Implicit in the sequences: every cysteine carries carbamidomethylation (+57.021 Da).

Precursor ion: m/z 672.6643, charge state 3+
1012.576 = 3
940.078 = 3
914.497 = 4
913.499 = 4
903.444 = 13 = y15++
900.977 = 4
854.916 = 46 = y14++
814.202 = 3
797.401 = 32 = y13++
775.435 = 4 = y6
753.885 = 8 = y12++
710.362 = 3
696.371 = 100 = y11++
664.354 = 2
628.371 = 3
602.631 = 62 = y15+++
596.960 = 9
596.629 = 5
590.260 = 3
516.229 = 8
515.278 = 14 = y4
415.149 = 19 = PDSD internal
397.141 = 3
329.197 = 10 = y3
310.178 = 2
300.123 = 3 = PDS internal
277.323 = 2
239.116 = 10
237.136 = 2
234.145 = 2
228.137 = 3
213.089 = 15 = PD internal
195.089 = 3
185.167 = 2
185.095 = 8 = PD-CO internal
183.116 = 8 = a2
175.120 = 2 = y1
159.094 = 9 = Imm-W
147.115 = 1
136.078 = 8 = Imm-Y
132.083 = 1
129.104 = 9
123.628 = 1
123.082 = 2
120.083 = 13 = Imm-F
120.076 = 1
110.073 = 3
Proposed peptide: (-17.03)-QVPDSDPARYEFLWGPR
ID confidence: 99%
Theoretical neutral mass: 2014.9537 Da
Precursor mass error: +8.6 ppm
Explained intensity: 79%
Backbone bonds with an ion: 9 of 16
Protein's organism: Homo sapiens
Measured neutral mass: 2014.971 Da
Residues the ladder does not order: Q1-V2, P7-E11, F12-L13, G15-P16

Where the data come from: Sample organism: Homo sapiens. The digesting enzyme was trypsin. Ion dissociation was performed by HCD.